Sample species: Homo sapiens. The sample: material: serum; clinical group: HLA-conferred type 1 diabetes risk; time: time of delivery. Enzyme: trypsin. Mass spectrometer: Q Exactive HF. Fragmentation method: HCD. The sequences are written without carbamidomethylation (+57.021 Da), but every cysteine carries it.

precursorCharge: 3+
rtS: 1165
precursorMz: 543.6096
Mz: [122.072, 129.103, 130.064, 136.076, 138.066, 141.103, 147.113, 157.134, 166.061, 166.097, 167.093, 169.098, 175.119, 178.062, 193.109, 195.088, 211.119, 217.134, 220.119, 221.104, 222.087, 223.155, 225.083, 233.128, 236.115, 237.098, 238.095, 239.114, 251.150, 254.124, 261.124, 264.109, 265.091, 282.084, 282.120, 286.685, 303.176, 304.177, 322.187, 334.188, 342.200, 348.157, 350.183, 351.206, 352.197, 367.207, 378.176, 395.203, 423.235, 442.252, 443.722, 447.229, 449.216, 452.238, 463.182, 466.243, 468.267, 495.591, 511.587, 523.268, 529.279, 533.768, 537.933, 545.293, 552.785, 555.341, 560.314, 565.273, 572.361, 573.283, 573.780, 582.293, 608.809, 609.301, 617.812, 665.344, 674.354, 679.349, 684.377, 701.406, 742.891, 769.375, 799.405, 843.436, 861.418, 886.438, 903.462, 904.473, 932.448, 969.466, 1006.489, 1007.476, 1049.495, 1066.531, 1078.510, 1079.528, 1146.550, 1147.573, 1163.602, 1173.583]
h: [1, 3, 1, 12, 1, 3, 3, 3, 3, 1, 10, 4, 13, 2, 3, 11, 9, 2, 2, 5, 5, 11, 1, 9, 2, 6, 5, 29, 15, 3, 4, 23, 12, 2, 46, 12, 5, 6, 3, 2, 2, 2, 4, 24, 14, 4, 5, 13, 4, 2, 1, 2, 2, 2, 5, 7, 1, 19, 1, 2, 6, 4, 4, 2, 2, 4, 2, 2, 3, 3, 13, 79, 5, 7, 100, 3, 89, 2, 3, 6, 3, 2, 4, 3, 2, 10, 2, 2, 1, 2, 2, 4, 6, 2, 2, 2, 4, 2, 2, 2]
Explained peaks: 175.119: y1; 303.176: y2; 572.361: y4; 286.685: y4^2+; 701.406: y5; 351.206: y5^2+; 903.462: y7; 452.238: y7^2+; 1066.531: y8; 533.768: y8^2+; 582.293: y9^2+; 617.812: y10^2+; 674.354: y11^2+; 742.891: y12^2+; 495.591: y12^3+; 282.120: b2; 395.203: b3; 466.243: b4; 442.252: y3-NH3; 555.341: y4-NH3; 684.377: y5-NH3; 342.200: y5-H2O^2+; 799.405: y6-NH3; 886.438: y7-NH3; 443.722: y7-NH3^2+; 1049.495: y8-NH3; 1146.550: y9-NH3; 573.283: y9-H2O^2+; 573.780: y9-NH3^2+; 608.809: y10-H2O^2+; 609.301: y10-NH3^2+; 665.344: y11-H2O^2+; 264.109: b2-H2O; 254.124: a2; 367.207: a3; 537.933: precursor-NH3^3+; 141.103: int(AP-CO); 169.098: int(AP); 223.155: int(HL-CO); 233.128: int(PY-CO); 251.150: int(HL); 261.124: int(PY); 322.187: int(HLA); 348.157: int(PYS); 463.182: int(PYSD); 136.076: Y immonium
Sequence: (carb)-THLAPYSDELRQR (strong, 90%)
Mods: carbamylation on the N-terminus
Mass error: +0.2 ppm
Backbone bonds with an ion: 10 of 12
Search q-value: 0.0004
Protein: Apolipoprotein A-I (APOA1, P02647)
Species: Homo sapiens